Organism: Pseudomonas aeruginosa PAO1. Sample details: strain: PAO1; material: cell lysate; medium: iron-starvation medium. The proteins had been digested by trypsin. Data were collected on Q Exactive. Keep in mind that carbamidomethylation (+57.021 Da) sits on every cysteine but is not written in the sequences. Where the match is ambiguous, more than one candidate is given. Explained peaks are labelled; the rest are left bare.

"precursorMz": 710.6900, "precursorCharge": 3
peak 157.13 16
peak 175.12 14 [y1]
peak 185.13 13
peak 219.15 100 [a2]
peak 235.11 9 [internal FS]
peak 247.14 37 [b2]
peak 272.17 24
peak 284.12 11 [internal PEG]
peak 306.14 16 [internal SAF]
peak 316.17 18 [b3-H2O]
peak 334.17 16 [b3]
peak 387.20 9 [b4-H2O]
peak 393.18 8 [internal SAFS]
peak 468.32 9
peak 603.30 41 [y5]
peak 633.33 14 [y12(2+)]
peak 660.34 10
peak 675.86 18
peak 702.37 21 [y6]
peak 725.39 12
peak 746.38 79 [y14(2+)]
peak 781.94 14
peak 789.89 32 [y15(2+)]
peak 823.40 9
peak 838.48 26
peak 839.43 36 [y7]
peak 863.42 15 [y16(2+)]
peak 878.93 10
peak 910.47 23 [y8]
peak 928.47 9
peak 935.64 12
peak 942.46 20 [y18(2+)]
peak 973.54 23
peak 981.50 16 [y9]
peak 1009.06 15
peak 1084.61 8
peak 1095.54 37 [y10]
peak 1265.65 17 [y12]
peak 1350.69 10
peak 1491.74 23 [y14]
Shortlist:
#1 FVSAFSPEGINAAHVGAWNR - 99%
Elemental formula: C97H140N28O27; Theoretical neutral mass: 2129.0443 Da; Precursor error: +1.8 ppm; Matched intensity: 72%; Bond coverage: 13 of 19; Protein's organism: Pseudomonas aeruginosa; Measured neutral mass: 2129.048 Da